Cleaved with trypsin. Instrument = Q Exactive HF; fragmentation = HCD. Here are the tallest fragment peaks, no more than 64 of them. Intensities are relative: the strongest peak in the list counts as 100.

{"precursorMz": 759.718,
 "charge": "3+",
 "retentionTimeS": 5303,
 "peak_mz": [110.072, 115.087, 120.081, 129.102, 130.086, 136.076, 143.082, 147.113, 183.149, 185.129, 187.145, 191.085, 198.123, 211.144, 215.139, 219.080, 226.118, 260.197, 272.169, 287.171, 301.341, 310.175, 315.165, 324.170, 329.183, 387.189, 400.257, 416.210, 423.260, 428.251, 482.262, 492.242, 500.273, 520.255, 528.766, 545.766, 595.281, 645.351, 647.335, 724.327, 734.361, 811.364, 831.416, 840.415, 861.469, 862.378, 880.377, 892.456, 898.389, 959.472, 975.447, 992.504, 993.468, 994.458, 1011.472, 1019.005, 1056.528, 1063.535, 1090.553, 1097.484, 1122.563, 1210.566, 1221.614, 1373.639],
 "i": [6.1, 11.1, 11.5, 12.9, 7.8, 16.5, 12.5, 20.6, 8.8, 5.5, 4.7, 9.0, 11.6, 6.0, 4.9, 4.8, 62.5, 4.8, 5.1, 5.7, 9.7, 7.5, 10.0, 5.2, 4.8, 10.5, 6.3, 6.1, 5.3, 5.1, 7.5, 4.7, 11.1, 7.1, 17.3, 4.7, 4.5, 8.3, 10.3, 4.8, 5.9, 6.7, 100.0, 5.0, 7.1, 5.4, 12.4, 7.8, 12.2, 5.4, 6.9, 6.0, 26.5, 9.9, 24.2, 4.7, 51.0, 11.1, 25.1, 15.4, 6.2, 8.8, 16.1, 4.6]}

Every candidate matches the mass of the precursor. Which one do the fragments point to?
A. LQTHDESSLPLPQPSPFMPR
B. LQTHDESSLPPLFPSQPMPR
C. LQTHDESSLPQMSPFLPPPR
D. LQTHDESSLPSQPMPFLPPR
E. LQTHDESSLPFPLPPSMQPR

Selected: A, LQTHDESSLPLPQPSPFMPR. b and y ion matches: 15 for A, 8 for B, 6 for C, 6 for D and 6 for E.

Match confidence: 0.99
Explained peaks: y2 272.17; y5 647.34; y5^2 324.17; y6 734.36; y7 831.42; y7^2 416.21; y8 959.47; y9 1056.53; y9^2 528.77; b5 595.28; b6 724.33; b7 811.36; b8 898.39; b9 1011.47; b11 1221.61; y9-NH3^2 520.26; b8-H2O 880.38; b9-H2O 993.47; b9-NH3 994.46; b10-H2O^2 545.77; int. LP-CO 183.15; int. PQ-CO 198.12; int. LP 211.14; int. PQ 226.12; H immonium 110.07; F immonium 120.08